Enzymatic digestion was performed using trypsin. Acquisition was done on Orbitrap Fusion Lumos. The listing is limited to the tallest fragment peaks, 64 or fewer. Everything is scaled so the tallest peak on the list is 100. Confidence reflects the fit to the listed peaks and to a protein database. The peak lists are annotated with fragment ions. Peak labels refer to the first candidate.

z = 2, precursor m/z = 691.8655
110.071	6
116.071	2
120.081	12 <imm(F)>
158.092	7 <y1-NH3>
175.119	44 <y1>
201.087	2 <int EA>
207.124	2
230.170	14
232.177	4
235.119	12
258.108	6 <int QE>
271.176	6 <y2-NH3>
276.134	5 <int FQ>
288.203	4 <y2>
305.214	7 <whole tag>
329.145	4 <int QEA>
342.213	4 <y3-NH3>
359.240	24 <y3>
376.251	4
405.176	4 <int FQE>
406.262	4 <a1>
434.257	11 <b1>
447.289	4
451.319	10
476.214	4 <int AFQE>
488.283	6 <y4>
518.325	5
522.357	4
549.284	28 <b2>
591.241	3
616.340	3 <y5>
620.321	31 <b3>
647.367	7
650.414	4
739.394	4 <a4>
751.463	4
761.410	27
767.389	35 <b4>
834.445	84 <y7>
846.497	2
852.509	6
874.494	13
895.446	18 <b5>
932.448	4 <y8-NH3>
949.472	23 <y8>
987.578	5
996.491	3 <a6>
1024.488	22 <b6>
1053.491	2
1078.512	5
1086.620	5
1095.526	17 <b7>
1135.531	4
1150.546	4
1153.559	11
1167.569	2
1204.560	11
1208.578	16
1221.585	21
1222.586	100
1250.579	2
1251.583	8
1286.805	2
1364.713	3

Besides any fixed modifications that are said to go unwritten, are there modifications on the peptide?
Yes, report a TMTpro tag on the N-terminus.

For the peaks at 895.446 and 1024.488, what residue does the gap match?
That is a gap of 129.042, so it matches glutamate (E) (residue mass 129.043).

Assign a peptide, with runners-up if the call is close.
[TMTpro]-EDAFQEAIR
Posterior probability: 99%

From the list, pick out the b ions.
b1, b2, b3, b4, b5, b6 and b7.

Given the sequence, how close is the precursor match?
That is an error of +0.2 ppm, since the calculated m/z is 691.8654.